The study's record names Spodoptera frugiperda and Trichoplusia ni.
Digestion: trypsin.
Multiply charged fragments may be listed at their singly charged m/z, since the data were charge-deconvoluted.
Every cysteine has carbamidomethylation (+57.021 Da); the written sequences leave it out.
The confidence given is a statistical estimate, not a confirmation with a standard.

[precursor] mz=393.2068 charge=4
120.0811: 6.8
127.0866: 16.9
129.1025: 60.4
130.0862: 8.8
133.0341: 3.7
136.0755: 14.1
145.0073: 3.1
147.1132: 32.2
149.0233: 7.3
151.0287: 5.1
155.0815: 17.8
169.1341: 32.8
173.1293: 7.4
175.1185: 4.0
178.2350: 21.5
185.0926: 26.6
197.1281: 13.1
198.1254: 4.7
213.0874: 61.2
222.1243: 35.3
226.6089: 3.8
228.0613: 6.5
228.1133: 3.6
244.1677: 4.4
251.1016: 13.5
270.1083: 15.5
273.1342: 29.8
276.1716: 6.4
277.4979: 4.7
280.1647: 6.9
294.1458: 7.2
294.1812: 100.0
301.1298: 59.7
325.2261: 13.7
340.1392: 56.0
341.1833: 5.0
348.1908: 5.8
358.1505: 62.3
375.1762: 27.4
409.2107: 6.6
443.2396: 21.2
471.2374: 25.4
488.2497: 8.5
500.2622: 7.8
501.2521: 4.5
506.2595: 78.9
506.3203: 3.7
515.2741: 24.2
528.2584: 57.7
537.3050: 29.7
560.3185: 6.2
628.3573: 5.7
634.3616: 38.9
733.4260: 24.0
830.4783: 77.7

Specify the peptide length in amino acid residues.
Number of residues: 14.

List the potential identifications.
HYGIGPDPVKPDFK
Confidence: 0.99

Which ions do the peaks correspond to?
120.0811 immonium F, 127.0866 int(GP-CO), 129.1025 y1-H2O, 130.0862 y1-NH3, 136.0755 immonium Y, 147.1132 y1, 155.0815 int(GP), 169.1341 int(PV-CO), 185.0926 int(PD-CO), 197.1281 int(PV), 213.0874 int(PD), 270.1083 int(GPD), 273.1342 a2, 276.1716 y2-H2O, 277.4979 y7^3+, 294.1812 y2, 301.1298 b2, 325.2261 int(PVK), 340.1392 b3-H2O, 341.1833 int(KPD), 348.1908 y9^3+, 358.1505 b3, 409.2107 y3, 443.2396 a4, 471.2374 b4, 488.2497 y4-H2O, 500.2622 a5, 506.2595 y4, 528.2584 b5, 537.3050 int(PDPVK), 634.3616 y5, 733.4260 y6, 830.4783 y7